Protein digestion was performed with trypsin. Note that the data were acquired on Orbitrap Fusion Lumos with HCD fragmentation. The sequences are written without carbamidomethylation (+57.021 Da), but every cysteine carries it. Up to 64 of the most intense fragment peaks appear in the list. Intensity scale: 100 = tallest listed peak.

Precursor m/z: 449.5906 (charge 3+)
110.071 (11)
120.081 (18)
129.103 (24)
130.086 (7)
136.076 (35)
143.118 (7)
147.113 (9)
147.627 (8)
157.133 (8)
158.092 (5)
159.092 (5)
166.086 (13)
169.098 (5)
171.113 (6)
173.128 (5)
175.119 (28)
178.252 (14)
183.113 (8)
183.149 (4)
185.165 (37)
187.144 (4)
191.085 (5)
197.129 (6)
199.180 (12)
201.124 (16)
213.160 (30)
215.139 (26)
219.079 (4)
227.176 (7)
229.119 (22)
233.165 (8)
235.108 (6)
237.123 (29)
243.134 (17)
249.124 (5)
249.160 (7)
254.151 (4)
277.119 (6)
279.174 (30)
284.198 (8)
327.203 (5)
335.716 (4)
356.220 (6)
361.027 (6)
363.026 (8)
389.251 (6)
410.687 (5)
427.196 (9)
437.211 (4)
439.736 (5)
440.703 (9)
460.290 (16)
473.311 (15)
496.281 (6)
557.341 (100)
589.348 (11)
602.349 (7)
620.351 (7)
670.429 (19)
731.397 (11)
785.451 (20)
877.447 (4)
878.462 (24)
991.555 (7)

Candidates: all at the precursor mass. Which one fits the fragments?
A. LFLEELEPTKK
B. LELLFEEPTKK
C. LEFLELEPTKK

B. Matched b and y ions stand at 3 for A, 10 for B and 4 for C.

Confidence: 99%
Ion assignments: 120.081 is F immonium | 129.103 is y1-H2O | 130.086 is y1-NH3 | 147.113 is y1 | 215.139 is a2 | 243.134 is b2 | 356.220 is b3 | 439.736 is y7++ | 473.311 is y4 | 496.281 is y8++ | 602.349 is y5 | 731.397 is y6 | 878.462 is y7 | 991.555 is y8
Probably mixed in: LDLPAITR (2+, m/z 449.77): 175.119 is y1 | 229.119 is b2 | 389.251 is y3 | 460.290 is y4 | 557.341 is y5 | 670.429 is y6 | 785.451 is y7